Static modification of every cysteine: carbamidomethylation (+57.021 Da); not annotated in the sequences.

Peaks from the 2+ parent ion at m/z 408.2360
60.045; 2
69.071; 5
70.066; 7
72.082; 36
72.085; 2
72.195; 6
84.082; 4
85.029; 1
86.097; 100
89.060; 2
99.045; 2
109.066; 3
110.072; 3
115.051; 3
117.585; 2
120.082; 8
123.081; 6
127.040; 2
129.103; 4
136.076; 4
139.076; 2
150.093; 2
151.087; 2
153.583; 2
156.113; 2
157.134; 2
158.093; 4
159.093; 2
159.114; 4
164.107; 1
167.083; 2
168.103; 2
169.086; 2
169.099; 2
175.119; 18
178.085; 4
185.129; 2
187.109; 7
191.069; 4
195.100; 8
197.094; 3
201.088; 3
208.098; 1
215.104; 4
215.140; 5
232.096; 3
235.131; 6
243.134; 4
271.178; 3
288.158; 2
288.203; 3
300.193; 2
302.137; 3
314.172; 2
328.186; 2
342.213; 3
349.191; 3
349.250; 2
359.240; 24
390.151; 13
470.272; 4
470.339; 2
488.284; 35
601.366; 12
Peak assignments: 175.119 is y1 +R | 288.203 is y2 +L | 359.240 is y3 +A | 488.284 is y4 +E | 328.186 is b3 +DLV | 158.093 is y1-NH3 | 271.178 is y2-NH3 | 342.213 is y3-NH3 | 470.272 is y4-H2O | 300.193 is a3 | 157.134 is internal-AL-CO | 185.129 is internal-AL | 201.088 is internal-EA | 314.172 is internal-EAL | 72.082 is immonium V | 86.097 is immonium L/I
Likeliest peptide: DLVEALR
Chance of being right: 45%
Not ruled out: DVLEALR (30%)
Two adjacent residues could be the other way round.
Neutral mass: 814.457 Da

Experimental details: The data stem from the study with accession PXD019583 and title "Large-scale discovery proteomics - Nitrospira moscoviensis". Sample species: Nitrospira moscoviensis. Digestion of the proteins employed trypsin. Instrument of acquisition: Q Exactive.